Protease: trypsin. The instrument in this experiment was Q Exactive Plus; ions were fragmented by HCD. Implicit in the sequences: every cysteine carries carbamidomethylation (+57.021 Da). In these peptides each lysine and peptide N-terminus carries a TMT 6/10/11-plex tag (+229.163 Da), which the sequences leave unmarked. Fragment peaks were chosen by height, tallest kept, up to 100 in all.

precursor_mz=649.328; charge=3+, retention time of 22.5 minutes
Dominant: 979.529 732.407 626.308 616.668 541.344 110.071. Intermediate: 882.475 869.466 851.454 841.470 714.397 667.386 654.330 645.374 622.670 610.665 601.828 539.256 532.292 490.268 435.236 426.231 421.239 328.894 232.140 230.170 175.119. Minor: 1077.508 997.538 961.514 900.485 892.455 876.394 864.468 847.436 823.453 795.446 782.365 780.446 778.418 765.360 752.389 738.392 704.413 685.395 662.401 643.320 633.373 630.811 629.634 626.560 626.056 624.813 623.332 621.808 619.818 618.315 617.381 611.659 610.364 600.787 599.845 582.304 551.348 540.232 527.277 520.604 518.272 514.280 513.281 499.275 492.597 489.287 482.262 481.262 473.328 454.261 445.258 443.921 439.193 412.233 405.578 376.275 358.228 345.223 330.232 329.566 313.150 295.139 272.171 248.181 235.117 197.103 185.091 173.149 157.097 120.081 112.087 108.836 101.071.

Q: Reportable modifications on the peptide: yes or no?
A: Reportable modification: yes; phosphorylation on S11.

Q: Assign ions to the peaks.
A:
- 101.071: imm. Q
- 110.071: imm. H
- 112.087: imm. R-NH3
- 157.097: int(PS-CO)
- 175.119: y(1)
- 185.091: int(PS)
- 230.170: tag ion
- 232.140: y(2)
- 235.117: int(HP)
- 295.139: int(PSQ-H2O)
- 313.150: int(PSQ)
- 330.232: a(1)
- 345.223: y(3)
- 358.228: b(1)
- 426.231: b(6)-H2O 2+
- 435.236: b(6) 2+
- 445.258: b(2)
- 490.268: y(10)-H3PO4 2+
- 514.280: b(3)-H2O
- 518.272: b(8)-H2O 2+
- 527.277: b(8) 2+
- 532.292: b(3)
- 539.256: y(10) 2+
- 541.344: y(5)
- 582.304: b(9)-H2O 2+
- 610.364: y(6)-H3PO4
- 616.668: parent-H3PO4 3+
- 617.381: a(4)
- 619.818: b(10) 2+
- 643.320: parent-H2O 3+
- 645.374: b(4)
- 654.330: b(11)-H3PO4 2+
- 667.386: y(7)-H3PO4
- 704.413: a(5)
- 714.397: b(5)-H2O
- 732.407: b(5)
- 752.389: b(13)-H3PO4 2+
- 765.360: y(7)
- 795.446: y(8)-H3PO4
- 841.470: a(6)
- 851.454: b(6)-H2O
- 869.466: b(6)
- 876.394: y(8)-NH3
- 882.475: y(9)-H3PO4
- 979.529: y(10)-H3PO4
- 1077.508: y(10)

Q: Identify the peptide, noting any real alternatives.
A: {"QSSLSHPSQGS(+79.97)PVLGR": "almost certain"}

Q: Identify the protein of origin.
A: Tensin-1 isoform X1 (tns1b, A0A8M9PT37), residues 1392 to 1407.

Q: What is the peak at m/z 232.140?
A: m/z 232.140: y(2), the last 2 residues (GR), charge 1+.

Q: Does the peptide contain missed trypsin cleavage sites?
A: Count: 0.

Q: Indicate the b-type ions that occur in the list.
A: b1, b2, b3, b4, b5, b6, b8 and b10.